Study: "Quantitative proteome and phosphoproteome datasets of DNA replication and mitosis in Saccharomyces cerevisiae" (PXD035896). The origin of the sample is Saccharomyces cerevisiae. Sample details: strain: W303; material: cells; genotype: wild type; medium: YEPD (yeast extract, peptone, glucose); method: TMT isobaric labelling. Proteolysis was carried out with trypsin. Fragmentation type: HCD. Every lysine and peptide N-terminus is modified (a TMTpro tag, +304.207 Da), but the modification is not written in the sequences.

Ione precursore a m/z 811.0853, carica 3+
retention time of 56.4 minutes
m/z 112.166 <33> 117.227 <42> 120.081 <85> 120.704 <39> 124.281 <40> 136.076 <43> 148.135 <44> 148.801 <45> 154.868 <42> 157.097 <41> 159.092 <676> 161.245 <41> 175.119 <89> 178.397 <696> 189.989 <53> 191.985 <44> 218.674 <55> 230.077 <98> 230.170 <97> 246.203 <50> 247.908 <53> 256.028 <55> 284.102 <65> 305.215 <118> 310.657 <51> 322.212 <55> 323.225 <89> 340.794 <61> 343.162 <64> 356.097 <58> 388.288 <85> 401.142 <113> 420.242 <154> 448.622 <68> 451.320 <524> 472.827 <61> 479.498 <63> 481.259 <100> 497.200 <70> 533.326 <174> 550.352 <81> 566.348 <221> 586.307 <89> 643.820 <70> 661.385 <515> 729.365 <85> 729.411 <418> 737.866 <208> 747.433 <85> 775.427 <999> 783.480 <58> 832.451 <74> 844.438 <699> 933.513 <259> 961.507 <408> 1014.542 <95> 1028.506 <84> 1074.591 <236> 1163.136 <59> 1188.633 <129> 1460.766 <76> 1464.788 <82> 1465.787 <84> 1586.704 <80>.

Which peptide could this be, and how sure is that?
1) DLQNWLNDNGIDYDK (confidence 99%)

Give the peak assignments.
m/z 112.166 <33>[?] 117.227 <42>[?] 120.081 <85>[?] 120.704 <39>[?] 124.281 <40>[?] 136.076 <43>[imm Y] 148.135 <44>[?] 148.801 <45>[?] 154.868 <42>[?] 157.097 <41>[?] 159.092 <676>[imm W] 161.245 <41>[?] 175.119 <89>[?] 178.397 <696>[?] 189.989 <53>[?] 191.985 <44>[?] 218.674 <55>[?] 230.077 <98>[int. ND] 230.170 <97>[?] 246.203 <50>[?] 247.908 <53>[?] 256.028 <55>[?] 284.102 <65>[?] 305.215 <118>[tag ion] 310.657 <51>[?] 322.212 <55>[?] 323.225 <89>[?] 340.794 <61>[?] 343.162 <64>[int. LND] 356.097 <58>[?] 388.288 <85>[?] 401.142 <113>[int. NDNG] 420.242 <154>[b1] 448.622 <68>[?] 451.320 <524>[y1] 472.827 <61>[?] 479.498 <63>[?] 481.259 <100>[?] 497.200 <70>[?] 533.326 <174>[b2] 550.352 <81>[?] 566.348 <221>[y2] 586.307 <89>[?] 643.820 <70>[?] 661.385 <515>[b3] 729.365 <85>[?] 729.411 <418>[y3] 737.866 <208>[?] 747.433 <85>[a4] 775.427 <999>[b4] 783.480 <58>[?] 832.451 <74>[?] 844.438 <699>[y4] 933.513 <259>[a5] 961.507 <408>[b5] 1014.542 <95>[y6] 1028.506 <84>[?] 1074.591 <236>[b6] 1163.136 <59>[?] 1188.633 <129>[b7] 1460.766 <76>[?] 1464.788 <82>[?] 1465.787 <84>[?] 1586.704 <80>[?].

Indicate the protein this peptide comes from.
Meiotic sister chromatid recombination protein 1 (MSC1, Q03104), residues 172 to 186.

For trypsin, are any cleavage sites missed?
No missed cleavages.